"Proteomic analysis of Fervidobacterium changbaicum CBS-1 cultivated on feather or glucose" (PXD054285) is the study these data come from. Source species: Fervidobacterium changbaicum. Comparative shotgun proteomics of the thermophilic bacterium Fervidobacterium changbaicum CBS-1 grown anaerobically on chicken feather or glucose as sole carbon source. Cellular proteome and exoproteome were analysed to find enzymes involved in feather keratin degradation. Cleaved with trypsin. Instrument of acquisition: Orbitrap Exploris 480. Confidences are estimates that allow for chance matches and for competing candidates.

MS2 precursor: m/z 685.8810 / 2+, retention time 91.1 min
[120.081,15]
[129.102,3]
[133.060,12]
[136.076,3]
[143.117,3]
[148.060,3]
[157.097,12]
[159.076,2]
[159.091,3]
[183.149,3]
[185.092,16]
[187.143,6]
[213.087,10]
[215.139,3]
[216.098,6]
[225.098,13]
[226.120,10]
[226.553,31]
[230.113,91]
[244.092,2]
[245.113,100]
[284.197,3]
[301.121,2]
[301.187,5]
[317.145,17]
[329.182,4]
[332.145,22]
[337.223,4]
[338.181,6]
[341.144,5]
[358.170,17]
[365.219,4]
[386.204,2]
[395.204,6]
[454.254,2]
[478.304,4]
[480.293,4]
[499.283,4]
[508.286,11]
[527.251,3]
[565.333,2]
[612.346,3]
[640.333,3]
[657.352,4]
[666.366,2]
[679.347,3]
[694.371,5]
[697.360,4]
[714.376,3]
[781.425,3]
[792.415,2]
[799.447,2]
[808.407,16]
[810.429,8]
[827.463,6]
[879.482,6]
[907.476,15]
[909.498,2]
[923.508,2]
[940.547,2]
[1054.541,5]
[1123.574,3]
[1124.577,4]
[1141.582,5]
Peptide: SAGITNIGIIVSPE - 99%
PTMs: none
Molecular formula: C60H103N15O21
Monoisotopic mass: 1369.7453 Da
Matched intensity: 30%
Bond coverage: 10 of 13
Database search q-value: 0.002
Source protein: Glucose-1-phosphate thymidylyltransferase (CBS1_06870, A0ABX5QT57)
Organism: Fervidobacterium changbaicum
Precursor neutral mass: 1369.747 Da
Order not shown by the fragments: S1-A2, T5-I7
Assignments:
- y1, 148.060
- b2, 159.076
- b3, 216.098
- y2, 245.113
- internal-IGI, 284.197
- a4, 301.187
- b4, 329.182
- y3, 332.145
- internal-GITN, 386.204
- b7-NH3, 640.333
- b7, 657.352
- b8, 714.376
- b9-NH3, 810.429
- b9, 827.463
- b10, 940.547